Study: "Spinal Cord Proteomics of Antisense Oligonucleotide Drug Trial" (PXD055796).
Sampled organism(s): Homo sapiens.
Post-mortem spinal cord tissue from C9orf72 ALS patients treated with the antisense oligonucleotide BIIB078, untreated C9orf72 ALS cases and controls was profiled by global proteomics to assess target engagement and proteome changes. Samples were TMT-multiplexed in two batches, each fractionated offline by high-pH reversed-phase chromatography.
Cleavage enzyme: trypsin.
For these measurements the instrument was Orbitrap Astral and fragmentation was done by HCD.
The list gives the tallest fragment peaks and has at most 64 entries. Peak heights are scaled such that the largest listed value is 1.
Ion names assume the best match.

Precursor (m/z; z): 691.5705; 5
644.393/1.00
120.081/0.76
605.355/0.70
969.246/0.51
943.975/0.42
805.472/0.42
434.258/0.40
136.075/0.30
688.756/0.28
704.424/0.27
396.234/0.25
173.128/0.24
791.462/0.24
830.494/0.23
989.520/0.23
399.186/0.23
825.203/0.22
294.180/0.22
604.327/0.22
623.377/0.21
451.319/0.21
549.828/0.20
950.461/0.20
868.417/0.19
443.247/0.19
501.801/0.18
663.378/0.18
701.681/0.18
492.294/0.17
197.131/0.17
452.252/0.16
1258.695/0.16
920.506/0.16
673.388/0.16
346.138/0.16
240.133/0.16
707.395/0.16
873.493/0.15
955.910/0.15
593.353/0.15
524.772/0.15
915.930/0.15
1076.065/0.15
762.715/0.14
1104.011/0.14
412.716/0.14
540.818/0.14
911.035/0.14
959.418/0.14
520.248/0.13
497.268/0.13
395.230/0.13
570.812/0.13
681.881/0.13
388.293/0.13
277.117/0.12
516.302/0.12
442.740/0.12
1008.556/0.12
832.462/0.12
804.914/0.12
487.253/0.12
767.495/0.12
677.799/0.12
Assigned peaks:
m/z 451.319: y1
m/z 605.355: y3
m/z 704.424: y4
m/z 805.472: y5
m/z 549.828: y8 2+
m/z 707.395: y11 2+
m/z 434.258: b1
m/z 644.393: b3
m/z 791.462: b4
m/z 920.506: b5
m/z 492.294: y7-H2O 2+
m/z 540.818: y8-H2O 2+
m/z 989.520: b6-H2O
m/z 294.180: internal PPV
m/z 395.230: internal PPVT
m/z 487.253: internal PLFE
m/z 120.081: immonium F
Best candidate: (+304.21)-EPLFESVTSLDSFGNLEVSPPVTVN(-17.03)GK(+304.21)
Confidence: 40%